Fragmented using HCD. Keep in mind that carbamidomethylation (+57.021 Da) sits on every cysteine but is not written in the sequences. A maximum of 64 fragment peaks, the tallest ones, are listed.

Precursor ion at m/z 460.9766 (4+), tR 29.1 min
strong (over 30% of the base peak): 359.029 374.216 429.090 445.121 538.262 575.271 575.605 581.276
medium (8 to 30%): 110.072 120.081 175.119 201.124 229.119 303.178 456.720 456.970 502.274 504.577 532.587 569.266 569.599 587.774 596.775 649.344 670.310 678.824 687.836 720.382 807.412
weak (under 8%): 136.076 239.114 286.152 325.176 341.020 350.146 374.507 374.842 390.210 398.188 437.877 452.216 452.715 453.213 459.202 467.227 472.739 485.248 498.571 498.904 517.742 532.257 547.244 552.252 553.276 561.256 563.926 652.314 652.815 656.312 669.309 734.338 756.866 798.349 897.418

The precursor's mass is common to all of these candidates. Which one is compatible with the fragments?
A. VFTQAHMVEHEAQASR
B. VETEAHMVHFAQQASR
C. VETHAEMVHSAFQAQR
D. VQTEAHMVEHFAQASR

Pick C, VETHAEMVHSAFQAQR. Series b and y, matched ions: 4 for A, 13 for B, 25 for C and 3 for D.

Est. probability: 99%
Interpreted peaks: 110.072 [Imm-H], 120.081 [Imm-F], 175.119 [y1], 201.124 [a2], 229.119 [b2], 239.114 [internal TH], 286.152 [y2-NH3], 303.178 [y2], 325.176 [y5(2+)], 374.216 [y3], 374.507 [b10(3+)], 374.842 [b10(3+)+i], 398.188 [b11(3+)], 456.720 [precursor-NH3(4+)], 456.970 [precursor-NH3(4+)+i], 467.227 [b4], 472.739 [y8(2+)], 485.248 [y4-NH3], 502.274 [y4], 504.577 [y13(3+)], 517.742 [b9(2+)], 538.262 [b5], 552.252 [b10-H2O(2+)], 561.256 [b10(2+)], 581.276 [y15(3+)], 587.774 [b11-H2O(2+)], 596.775 [b11(2+)], 649.344 [y5], 652.314 [y11(2+)], 652.815 [y11(2+)+i], 670.310 [b12(2+)], 678.824 [y12-H2O(2+)], 687.836 [y12(2+)], 720.382 [y6], 734.338 [b13(2+)], 798.349 [b7], 807.412 [y7], 897.418 [b8]